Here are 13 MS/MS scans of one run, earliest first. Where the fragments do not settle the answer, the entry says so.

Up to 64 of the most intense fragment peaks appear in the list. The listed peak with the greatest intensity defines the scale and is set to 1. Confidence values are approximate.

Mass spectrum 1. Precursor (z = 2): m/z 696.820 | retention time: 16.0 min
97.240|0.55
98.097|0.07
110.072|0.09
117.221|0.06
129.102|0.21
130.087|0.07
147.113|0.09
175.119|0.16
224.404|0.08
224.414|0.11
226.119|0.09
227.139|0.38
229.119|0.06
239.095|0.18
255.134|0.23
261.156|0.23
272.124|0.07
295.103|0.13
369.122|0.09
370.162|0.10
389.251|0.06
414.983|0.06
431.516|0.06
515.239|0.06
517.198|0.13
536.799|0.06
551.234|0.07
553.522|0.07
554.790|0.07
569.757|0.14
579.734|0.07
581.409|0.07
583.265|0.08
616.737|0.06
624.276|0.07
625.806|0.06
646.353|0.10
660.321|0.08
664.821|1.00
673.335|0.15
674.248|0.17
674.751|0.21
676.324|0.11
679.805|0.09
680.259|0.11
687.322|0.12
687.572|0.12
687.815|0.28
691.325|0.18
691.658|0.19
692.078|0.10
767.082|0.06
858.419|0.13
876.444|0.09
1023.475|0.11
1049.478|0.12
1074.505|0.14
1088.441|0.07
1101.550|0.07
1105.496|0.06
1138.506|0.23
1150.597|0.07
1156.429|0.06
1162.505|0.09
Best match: [Delta:H(2)C(2)]-VEDM[Oxidation]TEEQKNK 0.80
Labelled peaks: {"a1": 98.097, "y1-H2O": 129.102, "y1-NH3": 130.087, "y1": 147.113, "a2": 227.139, "b2": 255.134, "y2": 261.156, "b3": 370.162, "y3": 389.251, "b4": 517.198, "y9++": 569.757, "y5": 646.353, "precursor-CH4SO++": 664.821, "precursor-H2O++": 687.815, "y7": 876.444, "y8": 1023.475, "y9-CH4SO": 1074.505, "y9": 1138.506}

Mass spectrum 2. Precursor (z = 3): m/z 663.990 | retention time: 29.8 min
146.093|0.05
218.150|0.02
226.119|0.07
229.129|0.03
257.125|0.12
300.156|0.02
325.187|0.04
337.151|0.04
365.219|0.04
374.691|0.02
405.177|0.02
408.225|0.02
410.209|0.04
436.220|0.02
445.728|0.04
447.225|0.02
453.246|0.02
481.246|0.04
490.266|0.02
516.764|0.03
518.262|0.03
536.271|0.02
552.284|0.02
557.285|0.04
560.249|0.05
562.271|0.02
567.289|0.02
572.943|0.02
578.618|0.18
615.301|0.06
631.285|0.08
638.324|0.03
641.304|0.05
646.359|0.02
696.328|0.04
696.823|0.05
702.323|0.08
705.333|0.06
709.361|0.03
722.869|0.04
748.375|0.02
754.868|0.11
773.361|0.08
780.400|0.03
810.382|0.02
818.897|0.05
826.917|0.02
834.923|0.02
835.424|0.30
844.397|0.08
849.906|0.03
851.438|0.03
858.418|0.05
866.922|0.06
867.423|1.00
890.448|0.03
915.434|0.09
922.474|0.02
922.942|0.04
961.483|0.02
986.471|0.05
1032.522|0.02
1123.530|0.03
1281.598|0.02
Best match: GAQPQVQGTHAAAAAANNM[Oxidation]R[Label:13C(6)15N(4)] 0.99
Labelled peaks: {"internal QP": 226.119, "a3": 229.129, "b3": 257.125, "internal PQV": 325.187, "b4-NH3": 337.151, "internal QPQV": 453.246, "y4": 560.249, "y11++": 562.271, "y5-CH4SO": 567.289, "y17+++": 578.618, "y5": 631.285, "y6-CH4SO": 638.324, "y13++": 641.304, "y14-H2O++": 696.328, "y14-NH3++": 696.823, "y6": 702.323, "y14++": 705.333, "b7": 709.361, "y15-CH4SO++": 722.869, "b8-H2O": 748.375, "y15++": 754.868, "y7": 773.361, "y8-CH4SO": 780.400, "y16-NH3++": 810.382, "y16++": 818.897, "y8": 844.397, "y9-CH4SO": 851.438, "y17-H2O++": 858.418, "y9": 915.434, "y10-CH4SO": 922.474, "y18-NH3++": 922.942, "y10": 986.471, "y11": 1123.530, "y13": 1281.598}

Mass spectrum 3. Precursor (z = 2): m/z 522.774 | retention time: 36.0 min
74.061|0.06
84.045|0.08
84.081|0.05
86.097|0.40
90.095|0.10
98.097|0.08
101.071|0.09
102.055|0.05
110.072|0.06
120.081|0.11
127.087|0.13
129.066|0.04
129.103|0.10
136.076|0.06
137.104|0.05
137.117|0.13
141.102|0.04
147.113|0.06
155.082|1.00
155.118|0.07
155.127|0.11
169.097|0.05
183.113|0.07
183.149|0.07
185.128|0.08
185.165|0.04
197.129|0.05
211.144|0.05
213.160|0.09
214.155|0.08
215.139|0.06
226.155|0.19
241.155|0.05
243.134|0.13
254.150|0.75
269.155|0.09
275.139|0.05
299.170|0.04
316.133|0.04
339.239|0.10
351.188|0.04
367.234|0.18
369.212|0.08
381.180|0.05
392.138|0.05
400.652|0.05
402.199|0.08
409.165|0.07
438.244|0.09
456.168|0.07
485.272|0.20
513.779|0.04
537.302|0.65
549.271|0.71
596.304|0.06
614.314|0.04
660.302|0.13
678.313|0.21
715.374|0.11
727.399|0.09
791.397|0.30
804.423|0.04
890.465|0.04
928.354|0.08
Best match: [Delta:H(2)C(2)]-AGVLEPAM[Oxidation]SK 0.85
Labelled peaks: {"E-H2O immonium": 84.045, "K-NH3 immonium": 84.081, "L/I immonium": 86.097, "E immonium": 102.055, "a2": 127.087, "y1-H2O": 129.103, "internal PA-CO": 141.102, "y1": 147.113, "b2": 155.082, "internal PA": 169.097, "internal VL-CO": 185.165, "internal VL": 213.160, "internal LE-CO": 215.139, "a3": 226.155, "internal LE": 243.134, "b3": 254.150, "y5++": 275.139, "internal PAM[Oxidation]": 316.133, "a4": 339.239, "b4": 367.234, "y3": 381.180, "y5-CH4SO": 485.272, "y5": 549.271, "y6-CH4SO": 614.314, "y6-H2O": 660.302, "y6": 678.313, "y7-CH4SO": 727.399, "y7": 791.397, "y8": 890.465}

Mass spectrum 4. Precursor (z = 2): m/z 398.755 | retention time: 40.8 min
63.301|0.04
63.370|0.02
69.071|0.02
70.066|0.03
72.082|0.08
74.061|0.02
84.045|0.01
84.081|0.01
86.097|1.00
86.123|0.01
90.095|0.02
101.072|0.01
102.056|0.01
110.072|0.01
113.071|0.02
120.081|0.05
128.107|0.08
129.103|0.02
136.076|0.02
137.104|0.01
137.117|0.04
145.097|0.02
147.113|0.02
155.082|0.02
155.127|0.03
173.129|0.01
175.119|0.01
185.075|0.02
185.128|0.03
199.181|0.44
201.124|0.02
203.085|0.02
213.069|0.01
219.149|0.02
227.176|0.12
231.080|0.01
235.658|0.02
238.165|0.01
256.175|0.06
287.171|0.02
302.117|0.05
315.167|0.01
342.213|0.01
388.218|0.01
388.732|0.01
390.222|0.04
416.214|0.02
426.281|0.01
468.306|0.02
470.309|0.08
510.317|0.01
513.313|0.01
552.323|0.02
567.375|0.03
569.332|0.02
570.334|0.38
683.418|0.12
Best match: ILGSGLTK[Label:13C(6)15N(2)] 0.99
Labelled peaks: {"T immonium": 74.061, "L/I immonium": 86.097, "y1-H2O": 137.117, "y1": 155.127, "a2": 199.181, "b2": 227.176, "y2-H2O": 238.165, "y2": 256.175, "internal LGSG": 315.167, "y7++": 342.213, "y4": 426.281, "y5": 513.313, "y6-H2O": 552.323, "y6": 570.334, "y7": 683.418}

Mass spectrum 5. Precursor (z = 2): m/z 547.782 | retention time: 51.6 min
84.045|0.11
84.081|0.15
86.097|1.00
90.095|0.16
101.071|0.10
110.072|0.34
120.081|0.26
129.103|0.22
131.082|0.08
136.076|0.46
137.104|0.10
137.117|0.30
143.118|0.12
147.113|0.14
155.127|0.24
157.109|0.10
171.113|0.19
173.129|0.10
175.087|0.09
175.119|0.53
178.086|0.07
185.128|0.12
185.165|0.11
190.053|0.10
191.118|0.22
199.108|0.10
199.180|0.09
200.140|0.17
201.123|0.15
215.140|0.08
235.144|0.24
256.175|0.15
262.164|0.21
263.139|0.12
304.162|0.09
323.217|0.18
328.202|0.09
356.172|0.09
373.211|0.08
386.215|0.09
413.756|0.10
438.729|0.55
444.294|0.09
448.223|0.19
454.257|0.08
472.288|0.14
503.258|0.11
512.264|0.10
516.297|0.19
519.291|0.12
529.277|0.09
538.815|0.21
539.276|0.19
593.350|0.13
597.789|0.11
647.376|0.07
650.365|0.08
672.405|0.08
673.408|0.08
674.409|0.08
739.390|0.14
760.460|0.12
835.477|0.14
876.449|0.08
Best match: AFHC[Nethylmaleimide]AAITK[Label:13C(6)15N(2)] 0.99
Labelled peaks: {"L/I immonium": 86.097, "H immonium": 110.072, "F immonium": 120.081, "y1-H2O": 137.117, "y1": 155.127, "a2": 191.118, "y2": 256.175, "b3": 356.172, "y7++": 438.729, "y8-H2O++": 503.258, "y8++": 512.264, "y6": 739.390, "y7": 876.449}

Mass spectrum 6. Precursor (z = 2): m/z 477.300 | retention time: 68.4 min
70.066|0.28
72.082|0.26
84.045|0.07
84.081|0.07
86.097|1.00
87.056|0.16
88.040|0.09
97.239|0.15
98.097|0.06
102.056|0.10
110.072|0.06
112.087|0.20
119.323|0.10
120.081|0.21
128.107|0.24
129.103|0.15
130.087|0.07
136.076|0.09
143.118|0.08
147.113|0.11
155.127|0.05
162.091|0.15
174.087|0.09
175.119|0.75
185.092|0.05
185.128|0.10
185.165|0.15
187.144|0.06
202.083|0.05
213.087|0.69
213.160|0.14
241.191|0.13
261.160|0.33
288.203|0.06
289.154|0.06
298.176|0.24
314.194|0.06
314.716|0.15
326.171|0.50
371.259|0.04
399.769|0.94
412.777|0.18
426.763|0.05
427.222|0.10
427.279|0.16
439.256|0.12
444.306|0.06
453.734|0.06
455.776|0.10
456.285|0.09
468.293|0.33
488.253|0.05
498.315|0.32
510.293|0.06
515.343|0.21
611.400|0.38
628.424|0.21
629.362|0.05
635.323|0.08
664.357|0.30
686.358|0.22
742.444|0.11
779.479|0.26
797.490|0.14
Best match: [Delta:H(2)C(2)]-EGILALRR 0.90
Labelled peaks: {"E-H2O immonium": 84.045, "L/I immonium": 86.097, "E immonium": 102.056, "R-NH3 immonium": 112.087, "y1": 175.119, "a2": 185.092, "internal LA": 185.128, "b2": 213.087, "a3": 298.176, "y2-NH3": 314.194, "y5++": 314.716, "b3": 326.171, "y6++": 371.259, "y7++": 399.769, "y3-NH3": 427.279, "b4": 439.256, "y3": 444.306, "precursor-H2O++": 468.293, "y4-NH3": 498.315, "b5": 510.293, "y4": 515.343, "y5-NH3": 611.400, "y5": 628.424, "b7": 779.479}

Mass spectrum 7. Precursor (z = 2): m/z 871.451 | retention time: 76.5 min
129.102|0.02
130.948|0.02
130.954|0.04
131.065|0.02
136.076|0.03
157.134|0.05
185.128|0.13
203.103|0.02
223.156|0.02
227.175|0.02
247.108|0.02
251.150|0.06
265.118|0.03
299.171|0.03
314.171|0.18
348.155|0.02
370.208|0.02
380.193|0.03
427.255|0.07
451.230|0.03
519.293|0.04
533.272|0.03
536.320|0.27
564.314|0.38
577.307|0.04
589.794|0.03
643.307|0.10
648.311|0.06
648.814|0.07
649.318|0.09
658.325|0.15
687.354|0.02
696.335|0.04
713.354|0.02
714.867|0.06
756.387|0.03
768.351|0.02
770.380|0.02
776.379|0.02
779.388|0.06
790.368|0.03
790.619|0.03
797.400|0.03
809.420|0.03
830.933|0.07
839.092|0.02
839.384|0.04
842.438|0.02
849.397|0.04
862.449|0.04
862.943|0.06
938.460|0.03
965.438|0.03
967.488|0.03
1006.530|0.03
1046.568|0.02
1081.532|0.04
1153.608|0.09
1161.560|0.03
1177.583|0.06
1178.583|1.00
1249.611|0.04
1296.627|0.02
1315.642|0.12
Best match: AIELHPNSAIYYANR[Label:13C(6)15N(4)] 0.99
Labelled peaks: {"Y immonium": 136.076, "a2": 157.134, "b2": 185.128, "internal LH-CO": 223.156, "internal LH": 251.150, "y2": 299.171, "b3": 314.171, "y3": 370.208, "internal ELH": 380.193, "b4": 427.255, "y4": 533.272, "a5": 536.320, "b5": 564.314, "y10++": 589.794, "y11-H2O++": 649.318, "y11++": 658.325, "y5": 696.335, "y12++": 714.867, "b14-H2O++": 770.380, "b14++": 779.388, "y6": 809.420, "b8": 862.449, "precursor-NH3++": 862.943, "y8": 967.488, "b10": 1046.568, "y9": 1081.532, "y10-NH3": 1161.560, "y10": 1178.583, "y11": 1315.642}

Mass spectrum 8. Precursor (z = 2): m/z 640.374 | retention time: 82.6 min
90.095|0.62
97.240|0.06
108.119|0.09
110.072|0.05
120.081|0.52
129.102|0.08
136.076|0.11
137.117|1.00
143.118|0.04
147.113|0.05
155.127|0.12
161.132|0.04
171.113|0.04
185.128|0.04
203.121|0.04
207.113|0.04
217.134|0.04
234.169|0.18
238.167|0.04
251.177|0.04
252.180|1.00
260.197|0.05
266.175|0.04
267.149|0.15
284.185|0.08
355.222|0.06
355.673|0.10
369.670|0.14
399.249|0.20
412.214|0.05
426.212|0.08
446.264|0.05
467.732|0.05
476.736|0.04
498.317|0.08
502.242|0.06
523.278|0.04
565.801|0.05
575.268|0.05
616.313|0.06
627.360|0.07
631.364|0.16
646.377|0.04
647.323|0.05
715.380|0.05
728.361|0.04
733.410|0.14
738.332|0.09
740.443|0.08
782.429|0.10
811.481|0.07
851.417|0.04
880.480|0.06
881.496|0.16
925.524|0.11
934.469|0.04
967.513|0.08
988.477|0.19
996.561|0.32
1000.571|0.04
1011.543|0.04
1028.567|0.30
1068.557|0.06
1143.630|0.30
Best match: K[Label:13C(6)15N(2)]FANALEVFPK[Label:13C(6)15N(2)] 0.99
Labelled peaks: {"F immonium": 120.081, "y1-H2O": 137.117, "y1": 155.127, "internal AL": 185.128, "y2-H2O": 234.169, "y2": 252.180, "b2-H2O": 266.175, "b2": 284.185, "b3": 355.222, "y3": 399.249, "y4": 498.317, "b5-NH3": 523.278, "y5": 627.360, "precursor-H2O++": 631.364, "y6": 740.443, "b7": 782.429, "y7": 811.481, "b8": 881.496, "y8": 925.524, "y9": 996.561, "a9": 1000.571, "b9-NH3": 1011.543, "b9": 1028.567, "y10": 1143.630}

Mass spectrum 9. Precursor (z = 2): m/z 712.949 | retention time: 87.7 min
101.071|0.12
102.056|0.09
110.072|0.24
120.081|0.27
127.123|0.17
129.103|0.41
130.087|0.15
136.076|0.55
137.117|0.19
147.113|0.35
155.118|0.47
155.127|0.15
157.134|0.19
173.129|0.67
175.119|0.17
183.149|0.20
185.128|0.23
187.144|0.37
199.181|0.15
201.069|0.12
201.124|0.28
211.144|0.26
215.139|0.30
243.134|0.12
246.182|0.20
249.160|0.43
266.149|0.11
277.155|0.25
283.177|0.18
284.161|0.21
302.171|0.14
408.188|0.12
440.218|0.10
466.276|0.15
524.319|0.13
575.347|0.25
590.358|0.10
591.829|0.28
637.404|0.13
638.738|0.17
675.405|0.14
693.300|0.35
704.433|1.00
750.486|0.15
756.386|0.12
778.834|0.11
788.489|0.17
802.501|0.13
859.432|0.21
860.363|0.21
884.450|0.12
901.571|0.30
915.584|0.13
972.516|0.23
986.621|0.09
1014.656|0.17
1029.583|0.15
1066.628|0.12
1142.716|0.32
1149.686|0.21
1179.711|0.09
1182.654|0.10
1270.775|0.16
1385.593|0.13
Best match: [Delta:H(2)C(2)]-KQQILLSTQLVK 0.90
Labelled peaks: {"Q immonium": 101.071, "a1": 127.123, "y1-H2O": 129.103, "y1-NH3": 130.087, "y1": 147.113, "b1": 155.118, "y2": 246.182, "b2-NH3": 266.149, "b2": 283.177, "internal LST-H2O": 284.161, "internal LST": 302.171, "b4": 524.319, "b10++": 590.358, "b5": 637.404, "y6": 675.405, "precursor-NH3++": 704.433, "b6": 750.486, "y7": 788.489, "y8": 901.571, "y9": 1014.656, "b9": 1066.628, "y10": 1142.716, "b10": 1179.711, "y11": 1270.775}

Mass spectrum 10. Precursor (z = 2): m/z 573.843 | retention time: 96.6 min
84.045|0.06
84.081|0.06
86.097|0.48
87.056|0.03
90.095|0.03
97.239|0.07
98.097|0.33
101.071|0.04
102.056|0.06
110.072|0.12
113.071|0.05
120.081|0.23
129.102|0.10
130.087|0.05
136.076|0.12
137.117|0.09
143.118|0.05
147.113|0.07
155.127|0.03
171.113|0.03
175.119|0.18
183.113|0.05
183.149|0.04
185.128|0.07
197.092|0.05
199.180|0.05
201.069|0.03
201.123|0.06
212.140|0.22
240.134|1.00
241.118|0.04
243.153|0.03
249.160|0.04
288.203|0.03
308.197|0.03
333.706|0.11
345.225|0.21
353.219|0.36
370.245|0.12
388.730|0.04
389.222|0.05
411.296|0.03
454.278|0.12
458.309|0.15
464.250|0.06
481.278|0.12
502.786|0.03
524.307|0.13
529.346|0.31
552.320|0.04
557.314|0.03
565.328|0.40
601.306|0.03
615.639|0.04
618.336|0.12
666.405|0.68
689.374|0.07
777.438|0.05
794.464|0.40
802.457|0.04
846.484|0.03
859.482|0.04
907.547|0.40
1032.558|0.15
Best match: [Delta:H(2)C(2)]-VNLQHALGLR 0.45
Labelled peaks: {"Q-NH3 immonium": 84.045, "L/I immonium": 86.097, "N immonium": 87.056, "a1": 98.097, "Q immonium": 101.071, "H immonium": 110.072, "internal LG-CO": 143.118, "internal LG": 171.113, "y1": 175.119, "internal AL": 185.128, "a2": 212.140, "b2": 240.134, "y2": 288.203, "y6++": 333.706, "y3": 345.225, "b3": 353.219, "y7-NH3++": 389.222, "y8++": 454.278, "y4": 458.309, "b4-NH3": 464.250, "b4": 481.278, "y9-NH3++": 502.786, "y5": 529.346, "precursor-NH3++": 565.328, "b5-NH3": 601.306, "b5": 618.336, "y6": 666.405, "b6": 689.374, "y7-NH3": 777.438, "y7": 794.464, "b7": 802.457, "b8": 859.482, "y8": 907.547}

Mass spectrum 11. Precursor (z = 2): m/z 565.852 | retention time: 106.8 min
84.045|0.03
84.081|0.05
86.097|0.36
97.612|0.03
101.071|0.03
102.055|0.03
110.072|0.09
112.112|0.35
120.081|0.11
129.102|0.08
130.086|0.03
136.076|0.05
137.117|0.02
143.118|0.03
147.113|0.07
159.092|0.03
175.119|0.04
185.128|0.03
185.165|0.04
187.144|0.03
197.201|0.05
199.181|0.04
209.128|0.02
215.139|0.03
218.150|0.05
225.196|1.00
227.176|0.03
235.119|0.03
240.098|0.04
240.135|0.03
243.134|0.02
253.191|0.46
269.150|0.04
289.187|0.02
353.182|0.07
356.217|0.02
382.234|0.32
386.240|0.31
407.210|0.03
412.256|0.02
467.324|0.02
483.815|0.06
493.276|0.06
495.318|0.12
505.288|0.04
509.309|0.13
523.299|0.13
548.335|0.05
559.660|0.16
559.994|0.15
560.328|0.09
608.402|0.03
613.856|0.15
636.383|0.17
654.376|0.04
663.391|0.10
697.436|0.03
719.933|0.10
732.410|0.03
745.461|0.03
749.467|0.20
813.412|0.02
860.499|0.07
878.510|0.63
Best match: [Delta:H(2)C(2)]-LLEIIHPAAK 0.40
Labelled peaks: {"E-H2O immonium": 84.045, "K-NH3 immonium": 84.081, "L/I immonium": 86.097, "E immonium": 102.055, "H immonium": 110.072, "a1": 112.112, "y1-H2O": 129.102, "y1-NH3": 130.086, "y1": 147.113, "internal II-CO": 199.181, "internal LE-CO": 215.139, "y2": 218.150, "a2": 225.196, "internal II": 227.176, "internal HP": 235.119, "internal PAA": 240.135, "internal LE": 243.134, "b2": 253.191, "y3": 289.187, "internal LEI": 356.217, "b3": 382.234, "y4": 386.240, "a4": 467.324, "internal EIIH": 493.276, "b4": 495.318, "y5": 523.299, "b5": 608.402, "y6": 636.383, "b6": 745.461, "y7": 749.467, "y8-H2O": 860.499, "y8": 878.510}

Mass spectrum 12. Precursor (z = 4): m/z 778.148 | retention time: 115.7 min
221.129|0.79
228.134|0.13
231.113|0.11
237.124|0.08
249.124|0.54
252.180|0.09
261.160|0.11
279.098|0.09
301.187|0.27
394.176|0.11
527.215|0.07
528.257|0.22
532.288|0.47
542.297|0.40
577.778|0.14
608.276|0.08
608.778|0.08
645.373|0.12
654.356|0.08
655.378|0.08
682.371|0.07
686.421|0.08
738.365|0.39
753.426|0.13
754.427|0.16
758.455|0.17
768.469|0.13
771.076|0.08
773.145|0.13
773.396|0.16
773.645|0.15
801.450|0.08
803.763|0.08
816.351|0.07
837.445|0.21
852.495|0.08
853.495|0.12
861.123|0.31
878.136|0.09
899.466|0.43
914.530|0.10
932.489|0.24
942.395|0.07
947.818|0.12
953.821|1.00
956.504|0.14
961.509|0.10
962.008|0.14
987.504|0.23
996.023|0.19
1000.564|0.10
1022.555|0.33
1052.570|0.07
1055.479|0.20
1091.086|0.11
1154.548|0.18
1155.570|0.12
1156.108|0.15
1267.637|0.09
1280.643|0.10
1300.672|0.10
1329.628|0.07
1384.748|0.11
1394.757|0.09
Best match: FTYDATVEHPSELTALM[Oxidation]SALIDKKEPGK at M+2 0.90
Labelled peaks: {"a2": 221.129, "b2-H2O": 231.113, "b2": 249.124, "internal YD": 279.098, "y3": 301.187, "b3-H2O": 394.176, "b4": 527.215, "y6": 686.421, "precursor-H2O++++": 773.145, "precursor-NH3++++": 773.396, "precursor-NH3++++ isotope": 773.645, "y7": 801.450, "y22+++": 803.763, "y23+++": 837.445, "y24+++": 861.123, "y25+++": 899.466, "y8": 914.530, "y26+++": 953.821, "y27+++": 987.504, "y19++": 1022.555, "y20++": 1091.086}

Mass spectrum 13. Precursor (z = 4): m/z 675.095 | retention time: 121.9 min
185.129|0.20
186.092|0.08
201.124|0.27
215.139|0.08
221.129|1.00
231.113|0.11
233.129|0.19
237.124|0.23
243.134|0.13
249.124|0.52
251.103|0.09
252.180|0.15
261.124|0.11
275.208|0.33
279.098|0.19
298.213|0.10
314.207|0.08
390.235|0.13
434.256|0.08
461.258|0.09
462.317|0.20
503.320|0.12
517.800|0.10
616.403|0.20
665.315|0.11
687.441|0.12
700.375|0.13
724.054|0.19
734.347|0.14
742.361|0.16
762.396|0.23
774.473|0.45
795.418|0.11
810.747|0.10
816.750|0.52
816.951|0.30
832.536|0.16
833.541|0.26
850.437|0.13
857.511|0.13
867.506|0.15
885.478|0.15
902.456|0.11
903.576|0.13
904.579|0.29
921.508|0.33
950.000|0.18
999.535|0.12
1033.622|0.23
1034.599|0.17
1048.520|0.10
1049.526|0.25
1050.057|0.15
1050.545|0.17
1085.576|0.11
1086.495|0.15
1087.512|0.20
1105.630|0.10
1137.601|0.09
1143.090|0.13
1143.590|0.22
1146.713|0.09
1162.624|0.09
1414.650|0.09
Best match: FTYDATVEHPSELTALM[Oxidation]SALIDKK at M+1 0.99
Labelled peaks: {"internal AL": 185.129, "internal TV": 201.124, "internal LT": 215.139, "a2": 221.129, "b2-H2O": 231.113, "internal EL": 243.134, "b2": 249.124, "internal YD-CO": 251.103, "y2": 275.208, "internal YD": 279.098, "internal ALI": 298.213, "y3": 390.235, "y8++": 461.258, "y4": 503.320, "y9++": 517.800, "y5": 616.403, "y6": 687.441, "y19+++": 700.375, "y20+++": 724.054, "y21+++": 762.396, "y7": 774.473, "y22+++": 816.750, "y15++": 816.951, "y23+++": 850.437, "y8-CH4SO": 857.511, "y16++": 885.478, "y8": 921.508, "y17++": 950.000, "y18++": 999.535, "y9": 1034.599, "y19++": 1050.057, "y20++": 1085.576, "y10": 1105.630, "y21++": 1143.090, "y21++ isotope": 1143.590}

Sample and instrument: The material is from Drosophila melanogaster. Proteins were cut into peptides with trypsin. Instrument: Q Exactive Plus; fragmentation: HCD.